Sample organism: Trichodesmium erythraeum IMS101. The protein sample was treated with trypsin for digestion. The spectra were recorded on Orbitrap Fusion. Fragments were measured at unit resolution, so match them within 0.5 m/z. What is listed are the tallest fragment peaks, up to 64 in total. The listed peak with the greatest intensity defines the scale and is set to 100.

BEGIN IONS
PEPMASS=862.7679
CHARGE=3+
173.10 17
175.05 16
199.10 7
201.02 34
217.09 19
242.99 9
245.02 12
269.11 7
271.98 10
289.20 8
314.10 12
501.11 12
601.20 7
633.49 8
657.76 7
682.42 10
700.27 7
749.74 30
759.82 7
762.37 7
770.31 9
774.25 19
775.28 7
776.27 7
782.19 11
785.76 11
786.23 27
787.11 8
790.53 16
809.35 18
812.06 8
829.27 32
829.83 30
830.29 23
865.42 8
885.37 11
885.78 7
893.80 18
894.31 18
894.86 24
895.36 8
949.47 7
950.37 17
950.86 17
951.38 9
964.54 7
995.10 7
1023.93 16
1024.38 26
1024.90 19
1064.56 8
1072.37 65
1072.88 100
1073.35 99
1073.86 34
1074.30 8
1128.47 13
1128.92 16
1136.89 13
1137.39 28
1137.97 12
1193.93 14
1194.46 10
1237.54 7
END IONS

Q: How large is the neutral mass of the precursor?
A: A neutral mass of 2585.282 Da follows from (m/z − 1.00728) × 3.

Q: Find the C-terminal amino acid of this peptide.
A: The residue is arginine (R).

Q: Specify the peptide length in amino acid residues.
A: The peptide has 22 residues.

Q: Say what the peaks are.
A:
a2	173.10
y1	175.05
b2	201.02
y4^2	242.99
y2	271.98
b3	314.10
y6	774.25
y6 M+1	775.28
y13^2	786.23
y14^2	829.27
y15^2	894.31
y16^2	950.86
y17^2	1024.38
y18^2	1072.88
y19^2	1137.39
y20^2	1193.93

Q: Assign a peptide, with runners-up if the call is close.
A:
#1 SLIEPFLESPESLRVDC(cam)EVNPR (99%)

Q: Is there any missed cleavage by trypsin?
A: Yes, 1; the enzyme did not cut after R14.

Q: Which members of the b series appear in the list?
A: b2 and b3.

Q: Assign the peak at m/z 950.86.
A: The signal at m/z 950.86 corresponds to y16^2, namely the last 16 residues (LESPESLRVDCEVNPR), charge 2+.